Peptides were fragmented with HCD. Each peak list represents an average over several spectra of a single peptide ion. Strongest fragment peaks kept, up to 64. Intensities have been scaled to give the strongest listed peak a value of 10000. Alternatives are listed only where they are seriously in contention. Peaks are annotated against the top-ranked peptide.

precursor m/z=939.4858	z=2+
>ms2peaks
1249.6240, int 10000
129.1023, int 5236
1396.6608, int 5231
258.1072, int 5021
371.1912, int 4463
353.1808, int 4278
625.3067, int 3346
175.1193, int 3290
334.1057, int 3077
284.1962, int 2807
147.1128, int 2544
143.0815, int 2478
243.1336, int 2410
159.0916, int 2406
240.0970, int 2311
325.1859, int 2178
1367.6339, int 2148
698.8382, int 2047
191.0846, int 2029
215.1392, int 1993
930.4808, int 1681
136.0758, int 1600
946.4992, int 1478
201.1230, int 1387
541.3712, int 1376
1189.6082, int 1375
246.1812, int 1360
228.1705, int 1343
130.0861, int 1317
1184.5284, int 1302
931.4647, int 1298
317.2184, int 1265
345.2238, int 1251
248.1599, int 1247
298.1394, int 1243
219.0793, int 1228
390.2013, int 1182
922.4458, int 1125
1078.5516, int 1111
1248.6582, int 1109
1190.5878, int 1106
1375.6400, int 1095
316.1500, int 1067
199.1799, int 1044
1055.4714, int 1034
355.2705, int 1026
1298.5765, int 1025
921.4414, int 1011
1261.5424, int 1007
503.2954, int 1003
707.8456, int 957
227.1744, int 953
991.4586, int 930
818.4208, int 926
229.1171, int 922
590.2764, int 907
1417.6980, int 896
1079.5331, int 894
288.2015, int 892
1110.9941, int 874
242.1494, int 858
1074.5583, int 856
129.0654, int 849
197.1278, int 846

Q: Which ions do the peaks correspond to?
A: 147.1128 y1 | 246.1812 y2 | 317.2184 y3 | 503.2954 y4 | 946.4992 y9 | 1189.6082 y11 | 818.4208 y15^2+ | 243.1336 b2 | 390.2013 b3 | 590.2764 b5 | 129.1023 y1-H2O | 130.0861 y1-NH3 | 228.1705 y2-H2O | 215.1392 a2 | 930.4808 precursor-H2O^2+ | 159.0916 Imm-W

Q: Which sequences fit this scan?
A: ELFAEVDKGSVAEWAVK (prob. 0.98)